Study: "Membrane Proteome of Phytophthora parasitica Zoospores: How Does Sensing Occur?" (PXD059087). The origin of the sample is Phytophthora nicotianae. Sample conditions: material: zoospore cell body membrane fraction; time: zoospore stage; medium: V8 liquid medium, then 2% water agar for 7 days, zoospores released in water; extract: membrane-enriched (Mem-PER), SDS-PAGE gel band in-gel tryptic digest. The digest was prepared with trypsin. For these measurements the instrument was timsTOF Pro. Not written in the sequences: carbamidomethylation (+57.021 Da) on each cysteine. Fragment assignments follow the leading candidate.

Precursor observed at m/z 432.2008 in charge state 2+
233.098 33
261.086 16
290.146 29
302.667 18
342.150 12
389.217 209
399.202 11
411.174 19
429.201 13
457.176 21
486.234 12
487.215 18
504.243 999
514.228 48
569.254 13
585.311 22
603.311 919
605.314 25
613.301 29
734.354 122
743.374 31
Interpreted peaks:
| m/z | ion |
|---|---|
| 290.146 | y2 |
| 389.217 | y3 |
| 504.243 | y4 |
| 603.311 | y5 |
| 734.354 | y6 |
| 261.086 | b2 |
| 486.234 | y4-H2O |
| 487.215 | y4-NH3 |
| 342.150 | b3-H2O |
| 457.176 | b4-H2O |
| 233.098 | a2 |
| 429.201 | VDVD internal |
Likeliest peptide: EMVDVDR (99%)
Chemical formula: C34H58N10O14S | Precursor error: +1.8 ppm | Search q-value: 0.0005 | Observed mass: 862.387 Da | Order not fixed by the main ion series: D6-R7